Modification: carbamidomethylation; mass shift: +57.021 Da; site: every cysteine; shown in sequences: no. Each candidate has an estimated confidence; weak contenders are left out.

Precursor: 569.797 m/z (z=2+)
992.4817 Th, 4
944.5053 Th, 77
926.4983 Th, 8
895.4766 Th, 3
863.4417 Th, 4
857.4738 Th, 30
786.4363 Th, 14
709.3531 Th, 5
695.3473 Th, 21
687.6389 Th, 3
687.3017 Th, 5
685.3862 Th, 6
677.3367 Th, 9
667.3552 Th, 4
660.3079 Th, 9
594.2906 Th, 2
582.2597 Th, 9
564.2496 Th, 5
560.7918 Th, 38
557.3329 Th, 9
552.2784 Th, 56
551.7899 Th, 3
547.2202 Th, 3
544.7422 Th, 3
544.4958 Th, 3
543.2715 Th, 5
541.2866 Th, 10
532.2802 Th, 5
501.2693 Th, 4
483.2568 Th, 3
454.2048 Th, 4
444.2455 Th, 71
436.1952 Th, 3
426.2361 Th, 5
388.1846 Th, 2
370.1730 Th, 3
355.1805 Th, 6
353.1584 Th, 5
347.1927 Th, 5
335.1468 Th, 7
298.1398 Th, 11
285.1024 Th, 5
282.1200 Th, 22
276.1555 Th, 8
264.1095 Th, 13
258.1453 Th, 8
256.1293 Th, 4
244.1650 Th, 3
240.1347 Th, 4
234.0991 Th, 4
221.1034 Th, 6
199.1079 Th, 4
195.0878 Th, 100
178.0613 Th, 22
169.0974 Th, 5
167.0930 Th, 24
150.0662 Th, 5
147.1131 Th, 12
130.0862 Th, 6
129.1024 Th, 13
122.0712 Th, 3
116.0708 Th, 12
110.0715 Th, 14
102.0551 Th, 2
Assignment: GHSATQLPAEK
Probability: 99%
Modifications: none
Molecular formula: C48H79N15O17
Calculated mass: 1137.5778 Da
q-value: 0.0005
From protein: Testis-specific H1 histone (H1-7, Q75WM6)
Species: Homo sapiens
Residues the ladder does not order: none
Annotation: 147.11: y1+ +K, 276.16: y2+ +E, 347.19: y3+ +A, 444.25: y4+ +P, 557.33: y5+ +L, 685.39: y6+ +Q, 786.44: y7+ +T, 857.47: y8+ +A, 944.51: y9+ +S, 541.29: y10++ +H, 195.09: b2+ +GH, 282.12: b3+ +S, 353.16: b4+ +A, 454.20: b5+ +T, 582.26: b6+ +Q, 695.35: b7+ +L, 863.44: b9+ +PA, 992.48: b10+ +E, 129.10: y1-H2O+, 130.09: y1-NH3+, 258.15: y2-H2O+, 426.24: y4-H2O+, 926.50: y9-H2O+, 532.28: y10-H2O++, 264.11: b3-H2O+, 335.15: b4-H2O+, 436.20: b5-H2O+, 564.25: b6-H2O+, 677.34: b7-H2O+, 167.09: a2+, 667.36: a7+, 560.79: precursor-H2O++, 169.10: internal PA, 298.14: internal PAE, 388.18: internal SATQ, 102.06: immonium E, 110.07: immonium H

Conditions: The sample originates from Homo sapiens. Hypotonic sperm lysis, reduction/alkylation, HCl acid extraction and TCA precipitation of protamines; SDS-PAGE protamine 1/2 bands digested with trypsin, chymotrypsin or elastase; nanoLC C18 30 min gradient, Orbitrap Fusion Lumos data-dependent MS/MS. Sample details: material: sperm; extract: acid-extracted protamines, gel bands of protamine 1 and 2. Digestion enzyme: trypsin. Spectra from Orbitrap Fusion Lumos.